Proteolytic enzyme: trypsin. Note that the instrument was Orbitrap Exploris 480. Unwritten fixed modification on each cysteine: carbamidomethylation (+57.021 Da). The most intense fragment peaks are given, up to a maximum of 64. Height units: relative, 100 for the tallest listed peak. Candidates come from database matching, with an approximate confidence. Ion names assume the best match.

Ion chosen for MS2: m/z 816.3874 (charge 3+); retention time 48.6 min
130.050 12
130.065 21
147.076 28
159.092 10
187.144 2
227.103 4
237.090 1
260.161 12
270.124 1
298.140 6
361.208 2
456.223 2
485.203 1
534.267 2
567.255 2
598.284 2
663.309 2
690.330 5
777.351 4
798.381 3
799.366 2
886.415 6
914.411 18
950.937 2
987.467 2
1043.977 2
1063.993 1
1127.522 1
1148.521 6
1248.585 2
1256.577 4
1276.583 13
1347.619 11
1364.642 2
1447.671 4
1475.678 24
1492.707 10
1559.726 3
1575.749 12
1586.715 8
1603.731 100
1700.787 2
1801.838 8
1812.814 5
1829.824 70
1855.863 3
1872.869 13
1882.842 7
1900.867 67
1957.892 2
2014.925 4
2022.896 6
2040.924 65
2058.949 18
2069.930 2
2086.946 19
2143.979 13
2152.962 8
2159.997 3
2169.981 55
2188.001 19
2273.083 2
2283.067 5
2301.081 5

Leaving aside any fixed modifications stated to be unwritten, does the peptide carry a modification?
No, none.

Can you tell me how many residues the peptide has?
20 residues long.

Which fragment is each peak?
y1 +Q 147.076
y2 +I 260.161
y3 +T 361.208
b4 534.267
b5 +E 663.309
b6 +N 777.351
b7 +H 914.411
b9 +PH 1148.521
b10 +Q 1276.583
b11 +A 1347.619
b12 +Q 1475.678
b13 +Q 1603.731
b14 +P 1700.787
b15 +E 1829.824
b16 +A 1900.867
b16++ 950.937
b17 +W 2086.946
b17++ 1043.977
b18 +T 2188.001
b19 +I 2301.081
y1-NH3 130.050
b13-NH3 1586.715
b15-NH3 1812.814
b16-H2O 1882.842
b17-NH3 2069.930
b18-H2O 2169.981
b19-H2O 2283.067
a7 886.415
a10 1248.585
a13 1575.749
a15 1801.838
a16 1872.869
a17 2058.949
a18 2159.997
a19 2273.083
PE internal 227.103
PEA internal 298.140
QAQQ internal 456.223
PHQAQQ internal 690.330
imm(W) 159.092

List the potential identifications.
VYRDENHPHQAQQPEAWTIQ (confidence 0.99)